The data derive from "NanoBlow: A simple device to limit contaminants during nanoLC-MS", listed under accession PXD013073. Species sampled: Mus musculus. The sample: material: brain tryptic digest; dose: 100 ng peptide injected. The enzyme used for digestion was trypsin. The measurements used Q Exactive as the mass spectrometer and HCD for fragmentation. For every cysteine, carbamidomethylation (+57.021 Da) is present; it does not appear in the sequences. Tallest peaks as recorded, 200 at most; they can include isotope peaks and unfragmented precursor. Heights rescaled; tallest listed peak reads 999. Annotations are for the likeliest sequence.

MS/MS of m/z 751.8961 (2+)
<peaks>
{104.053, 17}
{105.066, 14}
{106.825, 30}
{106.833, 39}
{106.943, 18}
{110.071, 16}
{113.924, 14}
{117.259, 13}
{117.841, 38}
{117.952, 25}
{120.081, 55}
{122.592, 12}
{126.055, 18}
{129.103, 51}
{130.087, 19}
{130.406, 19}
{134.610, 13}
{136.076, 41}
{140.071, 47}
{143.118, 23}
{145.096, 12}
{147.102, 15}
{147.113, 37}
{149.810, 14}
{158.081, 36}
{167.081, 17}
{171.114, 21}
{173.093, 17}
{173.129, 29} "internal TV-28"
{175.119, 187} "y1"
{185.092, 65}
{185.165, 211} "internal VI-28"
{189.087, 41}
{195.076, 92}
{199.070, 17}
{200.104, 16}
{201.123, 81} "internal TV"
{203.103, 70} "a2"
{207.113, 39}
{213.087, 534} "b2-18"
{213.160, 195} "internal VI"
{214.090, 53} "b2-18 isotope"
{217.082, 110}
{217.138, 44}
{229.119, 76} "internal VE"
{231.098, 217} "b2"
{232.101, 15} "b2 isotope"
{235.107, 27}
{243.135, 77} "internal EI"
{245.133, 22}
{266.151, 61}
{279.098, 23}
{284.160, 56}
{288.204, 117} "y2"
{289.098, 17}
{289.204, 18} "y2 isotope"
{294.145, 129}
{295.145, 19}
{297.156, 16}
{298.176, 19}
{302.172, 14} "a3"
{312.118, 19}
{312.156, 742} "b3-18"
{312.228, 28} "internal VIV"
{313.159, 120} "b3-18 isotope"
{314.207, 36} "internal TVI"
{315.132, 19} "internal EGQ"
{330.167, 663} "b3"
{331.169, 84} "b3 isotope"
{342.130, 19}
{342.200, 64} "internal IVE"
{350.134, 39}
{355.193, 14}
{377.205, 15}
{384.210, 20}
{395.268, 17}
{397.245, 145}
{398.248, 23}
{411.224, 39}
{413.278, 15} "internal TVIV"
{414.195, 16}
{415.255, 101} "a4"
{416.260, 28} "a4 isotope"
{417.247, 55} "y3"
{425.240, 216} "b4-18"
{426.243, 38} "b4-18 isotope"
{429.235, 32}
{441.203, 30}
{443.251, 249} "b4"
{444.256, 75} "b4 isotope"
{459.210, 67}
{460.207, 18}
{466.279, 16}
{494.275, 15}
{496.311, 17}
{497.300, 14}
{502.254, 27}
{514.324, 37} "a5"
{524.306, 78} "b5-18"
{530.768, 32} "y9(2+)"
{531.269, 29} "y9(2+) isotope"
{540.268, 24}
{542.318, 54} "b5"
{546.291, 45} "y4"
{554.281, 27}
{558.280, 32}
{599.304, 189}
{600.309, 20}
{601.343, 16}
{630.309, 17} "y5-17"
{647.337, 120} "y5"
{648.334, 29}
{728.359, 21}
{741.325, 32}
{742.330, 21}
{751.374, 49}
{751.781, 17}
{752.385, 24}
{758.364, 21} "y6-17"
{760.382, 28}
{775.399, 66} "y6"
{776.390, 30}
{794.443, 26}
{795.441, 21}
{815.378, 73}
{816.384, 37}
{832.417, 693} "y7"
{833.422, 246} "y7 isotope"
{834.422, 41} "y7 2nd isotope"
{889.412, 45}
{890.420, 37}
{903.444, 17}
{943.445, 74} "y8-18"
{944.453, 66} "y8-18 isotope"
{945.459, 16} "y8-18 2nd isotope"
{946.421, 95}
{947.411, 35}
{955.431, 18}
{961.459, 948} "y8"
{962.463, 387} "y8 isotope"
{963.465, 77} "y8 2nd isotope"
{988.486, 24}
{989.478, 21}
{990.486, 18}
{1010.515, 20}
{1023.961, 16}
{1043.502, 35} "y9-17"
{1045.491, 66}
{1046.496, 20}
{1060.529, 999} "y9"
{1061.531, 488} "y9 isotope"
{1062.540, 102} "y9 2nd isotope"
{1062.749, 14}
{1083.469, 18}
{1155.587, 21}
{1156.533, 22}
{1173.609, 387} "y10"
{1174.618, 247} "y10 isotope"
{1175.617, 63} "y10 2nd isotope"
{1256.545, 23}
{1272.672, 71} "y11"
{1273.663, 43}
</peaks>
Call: ETVIVEGQTEEIR
Conf.: very strong
Runners-up: n/a
Modifications: none
Intensity explained: 74%
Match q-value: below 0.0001
Protein match: Neurofilament heavy polypeptide (Nefh, P19246)
Protein's organism: Mus musculus
Measured neutral mass: 1501.778 Da
Order taken from the database: E1-T2